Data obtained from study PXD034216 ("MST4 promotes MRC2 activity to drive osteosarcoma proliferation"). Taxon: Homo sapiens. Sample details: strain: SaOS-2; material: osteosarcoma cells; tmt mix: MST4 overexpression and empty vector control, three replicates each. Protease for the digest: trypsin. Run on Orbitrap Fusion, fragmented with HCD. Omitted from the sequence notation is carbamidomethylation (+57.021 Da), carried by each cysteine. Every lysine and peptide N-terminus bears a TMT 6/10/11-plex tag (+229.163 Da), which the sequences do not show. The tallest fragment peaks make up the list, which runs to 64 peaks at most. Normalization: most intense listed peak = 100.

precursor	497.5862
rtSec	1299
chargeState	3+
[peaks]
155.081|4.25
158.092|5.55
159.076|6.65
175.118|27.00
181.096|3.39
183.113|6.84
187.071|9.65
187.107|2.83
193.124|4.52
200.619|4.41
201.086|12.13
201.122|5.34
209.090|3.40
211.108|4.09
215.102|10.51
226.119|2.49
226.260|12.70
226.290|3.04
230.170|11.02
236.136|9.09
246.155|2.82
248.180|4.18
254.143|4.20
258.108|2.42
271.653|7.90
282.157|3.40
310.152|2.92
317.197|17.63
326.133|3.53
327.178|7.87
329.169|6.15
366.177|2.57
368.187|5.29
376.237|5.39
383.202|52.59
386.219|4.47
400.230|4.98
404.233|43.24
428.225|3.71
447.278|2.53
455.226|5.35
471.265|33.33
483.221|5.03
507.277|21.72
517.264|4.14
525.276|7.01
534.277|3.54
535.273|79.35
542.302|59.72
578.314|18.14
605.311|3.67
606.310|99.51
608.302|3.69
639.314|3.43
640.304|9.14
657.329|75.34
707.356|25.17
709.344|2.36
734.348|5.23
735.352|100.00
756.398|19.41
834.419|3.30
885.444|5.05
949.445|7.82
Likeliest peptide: M[Oxidation]SATPTPAGEGAR
Probability: 90%
Runners-up: nothing close
Mods: oxidation on M1
Elemental formula: C58[13C]4H104N17[15N]O22S
Calculated mass: 1489.7398 Da
Error: -2.0 ppm
Bonds covered: 4 of 12
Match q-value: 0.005
Protein match: Isoform 2 of Nuclear receptor ROR-alpha (RORA, P35398-1)
Species: Homo sapiens
What each peak is:
b3: 535.273
y7: 657.329
y1: 175.118
a3: 507.277
whole tag: 230.170
y7-NH3: 640.304
y7++: 329.169
y1-NH3: 158.092
int. PAGEGA: 483.221
b3-H2O: 517.264
y7-H2O: 639.314
b6: 834.419
y2: 246.155
int. PAG: 226.119
int. AGE: 258.108